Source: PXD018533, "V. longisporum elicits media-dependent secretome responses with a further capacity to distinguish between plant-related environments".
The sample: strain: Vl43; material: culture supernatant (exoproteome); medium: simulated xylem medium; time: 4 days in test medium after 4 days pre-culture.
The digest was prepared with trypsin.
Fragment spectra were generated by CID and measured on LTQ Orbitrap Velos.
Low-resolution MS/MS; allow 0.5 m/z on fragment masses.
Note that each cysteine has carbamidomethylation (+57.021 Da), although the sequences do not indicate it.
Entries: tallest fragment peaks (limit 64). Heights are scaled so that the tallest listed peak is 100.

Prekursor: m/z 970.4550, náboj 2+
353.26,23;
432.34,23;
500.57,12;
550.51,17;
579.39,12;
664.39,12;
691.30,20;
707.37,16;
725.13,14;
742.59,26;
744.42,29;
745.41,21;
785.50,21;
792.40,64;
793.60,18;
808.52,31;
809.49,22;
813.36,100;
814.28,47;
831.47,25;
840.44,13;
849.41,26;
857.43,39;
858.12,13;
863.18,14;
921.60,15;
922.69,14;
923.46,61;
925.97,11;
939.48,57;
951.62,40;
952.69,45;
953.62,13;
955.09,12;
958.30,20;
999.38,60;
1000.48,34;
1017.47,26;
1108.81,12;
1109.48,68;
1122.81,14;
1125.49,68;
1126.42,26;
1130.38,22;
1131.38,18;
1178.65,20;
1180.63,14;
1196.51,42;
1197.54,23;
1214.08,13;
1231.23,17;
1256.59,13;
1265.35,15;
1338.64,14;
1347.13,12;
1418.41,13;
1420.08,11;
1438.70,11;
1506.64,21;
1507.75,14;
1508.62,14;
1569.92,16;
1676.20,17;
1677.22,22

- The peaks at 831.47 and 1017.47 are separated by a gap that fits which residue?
  The step is 186.00; tryptophan (W) has residue mass 186.08 and matches it.

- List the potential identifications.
  1. EIQFNQAWMTQMGIDK	99%

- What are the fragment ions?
  m/z 353.26: b3-H2O
m/z 432.34: y4
m/z 691.30: y6
m/z 785.50: y13^2
m/z 792.40: y7
m/z 813.36: b7-H2O
m/z 814.28: b7-H2O 13C
m/z 831.47: b7
m/z 849.41: y14^2
m/z 923.46: y8
m/z 1017.47: b8
m/z 1109.48: y9
m/z 1180.63: y10
m/z 1508.62: b12

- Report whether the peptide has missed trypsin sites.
  No missed cleavages.

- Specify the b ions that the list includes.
  b7, b8 and b12.

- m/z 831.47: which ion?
  m/z 831.47: b7, the first 7 residues (EIQFNQA), charge 1+.

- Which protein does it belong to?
  Extracellular serine-rich protein (BN1708_003837, A0A0G4LRH9), residues 567 to 582; number of other genes with the same peptide: 5.